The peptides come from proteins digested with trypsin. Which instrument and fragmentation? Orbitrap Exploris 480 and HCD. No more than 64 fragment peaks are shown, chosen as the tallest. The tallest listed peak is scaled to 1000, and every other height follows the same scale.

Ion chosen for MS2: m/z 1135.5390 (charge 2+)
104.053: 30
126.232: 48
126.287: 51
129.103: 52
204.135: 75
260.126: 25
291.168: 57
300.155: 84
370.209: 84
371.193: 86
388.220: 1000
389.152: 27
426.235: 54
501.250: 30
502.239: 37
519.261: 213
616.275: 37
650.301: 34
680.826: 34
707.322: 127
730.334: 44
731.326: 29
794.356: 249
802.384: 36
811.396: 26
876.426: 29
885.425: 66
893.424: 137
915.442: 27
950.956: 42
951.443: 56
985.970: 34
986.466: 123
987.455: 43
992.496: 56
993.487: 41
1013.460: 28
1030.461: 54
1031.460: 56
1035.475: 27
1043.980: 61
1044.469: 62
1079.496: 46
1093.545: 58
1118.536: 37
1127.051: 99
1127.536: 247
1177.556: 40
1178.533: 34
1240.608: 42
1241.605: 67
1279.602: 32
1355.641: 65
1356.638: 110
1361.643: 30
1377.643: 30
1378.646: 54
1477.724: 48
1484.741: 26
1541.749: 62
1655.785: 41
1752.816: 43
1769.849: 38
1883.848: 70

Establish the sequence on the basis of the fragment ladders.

Converting the precursor at m/z 1135.5390 (2+) to neutral mass gives 2269.063 Da.

y series, reading in from the C-terminus, initial value water plus a proton (19.018):
y2 204.135: +185.117 = a mass that would fit G + K
y3 291.168: +87.033 = S
y4 388.220: +97.052 = P
y5 519.261: +131.041 = M
y6 650.301: +131.040 = M
y7 707.322: +57.021 = G
y8 794.356: +87.034 = S
y9 893.424: +99.068 = V
y10 992.496: +99.072 = V
y11 1093.545: +101.049 = T
y12 1240.608: +147.063 = F
y13 1355.641: +115.033 = D
Last y -> MH+ (whole peptide): 914.43 = a stretch of undetermined residues

b series, read from the N-terminus, beginning at a proton (1.007):
b? 300.155: +299.148 = a mass that would fit L/I + W
b? 371.193: +71.038 = A
b? 502.239: +131.046 = M
b? 616.275: +114.036 = N
b? 915.442: +299.167 = a mass that would fit L/I + W
b? 1030.461: +115.019 = D
b? 1377.643: +347.182 = a stretch of undetermined residues

Sequence with mass gaps: (299.148 Da)AMN(299.167 Da)DFTVVSGMMPS(185.117 Da).

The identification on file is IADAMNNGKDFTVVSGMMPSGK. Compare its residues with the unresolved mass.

299.148 = IAD (calculated 299.148)
299.167 = NGK (calculated 299.159)
185.117 = GK (calculated 185.116)
The whole peptide comes to 2269.054 Da, against 2269.063 measured.

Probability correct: 99%
Annotation: imm(M) at 104.053, y_1-H2O at 129.103, y_2 at 204.135, y_3 at 291.168, b_3 at 300.155, y_4-H2O at 370.209, b_4 at 371.193, y_4 at 388.220, internal ADAM at 389.152, y_5-H2O at 501.250, b_5 at 502.239, y_5 at 519.261, b_6 at 616.275, y_6 at 650.301, b_13-NH3++ at 680.826, y_7 at 707.322, y_8 at 794.356, b_16-NH3++ at 802.384, y_9 at 893.424, b_9 at 915.442, y_19++ at 985.970, y_10 at 992.496, b_10 at 1030.461, b_10 M+1 at 1031.460, y_11 at 1093.545, y_12 at 1240.608, y_13 at 1355.641, b_13 at 1377.643